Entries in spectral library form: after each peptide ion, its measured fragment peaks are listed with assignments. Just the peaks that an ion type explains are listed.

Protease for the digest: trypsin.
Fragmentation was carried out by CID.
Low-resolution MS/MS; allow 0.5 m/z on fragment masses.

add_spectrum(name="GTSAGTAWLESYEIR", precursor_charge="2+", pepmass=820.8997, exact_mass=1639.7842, peaks={1096.5: (25, "y8 M+1"), 1095.6: (44, "y8"), 910.5: (28, "y7 M+1"), 909.6: (71, "y7"), 796.4: (30, "y6"), 714.5: (29, "b8-H2O"), 580.3: (33, "y4"), 528.2: (63, "b7-H2O"), 475.2: (100, "b6"), 447.2: (30, "a6"), 288.1: (57, "y2")})
ID confidence: confident